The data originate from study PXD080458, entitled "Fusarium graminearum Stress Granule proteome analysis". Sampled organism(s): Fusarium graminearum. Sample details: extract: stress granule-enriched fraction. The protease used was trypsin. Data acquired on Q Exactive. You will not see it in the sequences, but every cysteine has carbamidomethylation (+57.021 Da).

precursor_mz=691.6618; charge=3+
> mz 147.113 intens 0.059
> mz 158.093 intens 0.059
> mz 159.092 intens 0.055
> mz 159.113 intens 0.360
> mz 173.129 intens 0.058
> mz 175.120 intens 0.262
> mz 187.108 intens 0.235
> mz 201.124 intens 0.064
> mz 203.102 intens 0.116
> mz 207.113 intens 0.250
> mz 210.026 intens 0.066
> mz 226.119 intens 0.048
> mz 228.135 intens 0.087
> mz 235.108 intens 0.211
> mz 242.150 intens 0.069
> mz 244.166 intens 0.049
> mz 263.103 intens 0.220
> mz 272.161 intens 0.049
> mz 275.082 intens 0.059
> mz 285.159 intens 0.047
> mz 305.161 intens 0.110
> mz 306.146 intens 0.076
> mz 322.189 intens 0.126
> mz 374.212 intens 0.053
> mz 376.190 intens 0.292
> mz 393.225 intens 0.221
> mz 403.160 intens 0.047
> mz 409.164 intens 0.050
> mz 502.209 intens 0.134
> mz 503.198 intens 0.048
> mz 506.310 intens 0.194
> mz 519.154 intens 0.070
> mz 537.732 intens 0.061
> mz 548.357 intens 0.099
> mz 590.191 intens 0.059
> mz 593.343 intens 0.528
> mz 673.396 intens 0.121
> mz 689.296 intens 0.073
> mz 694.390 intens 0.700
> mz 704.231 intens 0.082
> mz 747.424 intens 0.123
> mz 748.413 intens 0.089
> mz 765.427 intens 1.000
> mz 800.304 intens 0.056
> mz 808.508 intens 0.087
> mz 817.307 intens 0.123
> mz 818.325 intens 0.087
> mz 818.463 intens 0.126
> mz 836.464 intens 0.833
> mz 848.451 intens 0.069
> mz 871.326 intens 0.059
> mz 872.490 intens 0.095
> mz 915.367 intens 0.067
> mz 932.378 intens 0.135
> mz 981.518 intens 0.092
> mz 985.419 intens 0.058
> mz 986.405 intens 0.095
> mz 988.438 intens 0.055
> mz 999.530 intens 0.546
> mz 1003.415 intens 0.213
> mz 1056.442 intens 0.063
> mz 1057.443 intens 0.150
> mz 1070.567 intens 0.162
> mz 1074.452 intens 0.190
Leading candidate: SVLNCDENAAYAATSLAFR (confidence 99%)
Molecular formula: C88H137N25O31S
Calculated mass: 2071.9633 Da
Mass error: +0.1 ppm
Intensity explained: 71%
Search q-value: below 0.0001
Protein: Alpha-1,4 glucan phosphorylase (FUG_LOCUS187870, A0A4E9E8P4)
Protein positions: 94-112
Fragment assignments:
> mz 147.113 intens 0.059 = ?
> mz 158.093 intens 0.059 = y1-NH3
> mz 159.092 intens 0.055 = ?
> mz 159.113 intens 0.360 = a2
> mz 173.129 intens 0.058 = int SL-CO
> mz 175.120 intens 0.262 = y1
> mz 187.108 intens 0.235 = b2
> mz 201.124 intens 0.064 = int SL
> mz 203.102 intens 0.116 = ?
> mz 207.113 intens 0.250 = int AY-CO
> mz 210.026 intens 0.066 = ?
> mz 226.119 intens 0.048 = ?
> mz 228.135 intens 0.087 = int LN
> mz 235.108 intens 0.211 = int AY
> mz 242.150 intens 0.069 = ?
> mz 244.166 intens 0.049 = ?
> mz 263.103 intens 0.220 = ?
> mz 272.161 intens 0.049 = int SLA
> mz 275.082 intens 0.059 = int NC
> mz 285.159 intens 0.047 = ?
> mz 305.161 intens 0.110 = y2-NH3
> mz 306.146 intens 0.076 = int AAY
> mz 322.189 intens 0.126 = y2
> mz 374.212 intens 0.053 = y7-H2O^2
> mz 376.190 intens 0.292 = ?
> mz 393.225 intens 0.221 = y3
> mz 403.160 intens 0.047 = ?
> mz 409.164 intens 0.050 = ?
> mz 502.209 intens 0.134 = ?
> mz 503.198 intens 0.048 = ?
> mz 506.310 intens 0.194 = y4
> mz 519.154 intens 0.070 = int NCDE
> mz 537.732 intens 0.061 = ?
> mz 548.357 intens 0.099 = ?
> mz 590.191 intens 0.059 = ?
> mz 593.343 intens 0.528 = y5
> mz 673.396 intens 0.121 = ?
> mz 689.296 intens 0.073 = b6
> mz 694.390 intens 0.700 = y6
> mz 704.231 intens 0.082 = ?
> mz 747.424 intens 0.123 = y7-H2O
> mz 748.413 intens 0.089 = ?
> mz 765.427 intens 1.000 = y7
> mz 800.304 intens 0.056 = ?
> mz 808.508 intens 0.087 = ?
> mz 817.307 intens 0.123 = ?
> mz 818.325 intens 0.087 = ?
> mz 818.463 intens 0.126 = ?
> mz 836.464 intens 0.833 = y8
> mz 848.451 intens 0.069 = ?
> mz 871.326 intens 0.059 = ?
> mz 872.490 intens 0.095 = ?
> mz 915.367 intens 0.067 = ?
> mz 932.378 intens 0.135 = b8
> mz 981.518 intens 0.092 = y9-H2O
> mz 985.419 intens 0.058 = ?
> mz 986.405 intens 0.095 = ?
> mz 988.438 intens 0.055 = ?
> mz 999.530 intens 0.546 = y9
> mz 1003.415 intens 0.213 = b9
> mz 1056.442 intens 0.063 = b10-H2O
> mz 1057.443 intens 0.150 = ?
> mz 1070.567 intens 0.162 = y10
> mz 1074.452 intens 0.190 = b10